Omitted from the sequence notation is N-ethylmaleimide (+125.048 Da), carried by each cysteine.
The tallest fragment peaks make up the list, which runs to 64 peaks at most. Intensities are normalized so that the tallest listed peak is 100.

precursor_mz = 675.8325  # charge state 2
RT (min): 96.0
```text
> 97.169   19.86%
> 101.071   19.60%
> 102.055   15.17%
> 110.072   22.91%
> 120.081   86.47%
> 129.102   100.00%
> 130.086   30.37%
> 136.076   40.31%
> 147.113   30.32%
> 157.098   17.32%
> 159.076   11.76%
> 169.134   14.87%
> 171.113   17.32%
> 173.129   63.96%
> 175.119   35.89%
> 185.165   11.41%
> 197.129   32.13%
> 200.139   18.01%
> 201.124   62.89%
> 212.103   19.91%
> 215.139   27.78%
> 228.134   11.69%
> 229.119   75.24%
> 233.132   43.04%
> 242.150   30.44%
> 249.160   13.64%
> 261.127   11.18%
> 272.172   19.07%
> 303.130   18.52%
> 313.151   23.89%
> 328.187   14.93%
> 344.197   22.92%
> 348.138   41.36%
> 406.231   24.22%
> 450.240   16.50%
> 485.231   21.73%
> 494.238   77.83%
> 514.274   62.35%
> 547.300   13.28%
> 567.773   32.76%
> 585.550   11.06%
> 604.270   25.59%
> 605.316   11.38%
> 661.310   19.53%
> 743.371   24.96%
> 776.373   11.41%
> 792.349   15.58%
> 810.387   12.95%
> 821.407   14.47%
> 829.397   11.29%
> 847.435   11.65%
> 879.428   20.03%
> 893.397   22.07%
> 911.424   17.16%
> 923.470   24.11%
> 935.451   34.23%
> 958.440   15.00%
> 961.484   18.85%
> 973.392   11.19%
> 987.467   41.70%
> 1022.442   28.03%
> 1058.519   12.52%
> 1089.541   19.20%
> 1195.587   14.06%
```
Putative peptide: TSNLNEELGM[Oxidation]VK
Confidence: 90%
Precursor mass error: +0.6 ppm
Explained intensity: 16%
Cleavages seen: 6 of 11
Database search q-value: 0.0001
Neutral mass: 1349.650 Da
Residues whose order the peaks leave open: T1-N3, E6-L8, M10-V11
Peaks accounted for:
y1-H2O: 129.102
y8: 935.451
y1-NH3: 130.086
y1: 147.113
b3: 303.130
y4: 450.240
imm. E: 102.055
b9: 958.440
y7: 821.407

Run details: Biological source: Drosophila melanogaster. Sample conditions: strain: S2R+; material: cells; genotype: control knockdown (lacZ dsRNA). The proteins had been digested by trypsin. The instrument in this experiment was Q Exactive Plus; ions were fragmented by HCD.